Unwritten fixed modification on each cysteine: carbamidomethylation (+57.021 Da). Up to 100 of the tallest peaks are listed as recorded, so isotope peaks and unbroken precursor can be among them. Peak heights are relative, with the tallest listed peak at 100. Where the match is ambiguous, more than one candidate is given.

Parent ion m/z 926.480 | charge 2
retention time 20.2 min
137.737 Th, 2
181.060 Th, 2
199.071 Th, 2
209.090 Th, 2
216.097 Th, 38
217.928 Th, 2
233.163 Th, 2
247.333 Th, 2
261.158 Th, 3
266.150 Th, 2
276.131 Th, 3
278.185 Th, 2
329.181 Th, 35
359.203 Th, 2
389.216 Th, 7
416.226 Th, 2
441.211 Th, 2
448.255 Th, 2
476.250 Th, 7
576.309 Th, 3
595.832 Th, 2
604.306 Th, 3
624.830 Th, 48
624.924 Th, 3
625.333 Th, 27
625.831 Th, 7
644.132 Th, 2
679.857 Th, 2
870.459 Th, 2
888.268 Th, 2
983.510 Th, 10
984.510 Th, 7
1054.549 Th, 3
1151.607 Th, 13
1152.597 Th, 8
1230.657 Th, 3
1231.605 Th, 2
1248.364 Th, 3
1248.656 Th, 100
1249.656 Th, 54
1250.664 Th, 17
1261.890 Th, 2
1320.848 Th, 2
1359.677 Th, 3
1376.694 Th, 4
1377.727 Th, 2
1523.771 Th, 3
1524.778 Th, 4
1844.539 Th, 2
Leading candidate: SQLFQPPAPEVELGPSR - firm, 99%
PTMs: none
Molecular formula: C83H130N22O26
Intensity explained: 91%
Cleavages seen: 9 of 16
Residues whose order the peaks leave open: S1-Q2, P9-L13, P15-R17
Identified fragments: {"199.07": "b2-NH3", "216.10": "b2", "233.16": "LF-CO internal", "261.16": "LF internal", "266.15": "PPA internal", "276.13": "FQ internal", "329.18": "b3", "359.20": "y3", "389.22": "QLF internal", "416.23": "y4", "448.26": "a4", "476.25": "b4", "576.31": "y11²⁺", "604.31": "b5", "624.83": "y12²⁺", "625.33": "y12²⁺ iso1", "625.83": "y12²⁺ iso2", "679.86": "y13-H2O²⁺", "983.51": "y9", "984.51": "y9 iso1", "1054.55": "y10", "1151.61": "y11", "1230.66": "y12-H2O", "1248.66": "y12", "1249.66": "y12 iso1", "1250.66": "y12 iso2", "1359.68": "y13-NH3", "1376.69": "y13", "1523.77": "y14", "1524.78": "y14 iso1"}

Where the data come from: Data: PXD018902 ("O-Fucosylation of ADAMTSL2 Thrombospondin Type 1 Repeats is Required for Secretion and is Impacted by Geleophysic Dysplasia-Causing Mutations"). The sample analysed here came from Mus musculus. Recorded for this sample: strain: HEK293T (expression host); material: purified recombinant ADAMTSL2-Myc-6xHis protein. Enzyme: trypsin. The instrument was Q Exactive, and the fragmentation method was HCD.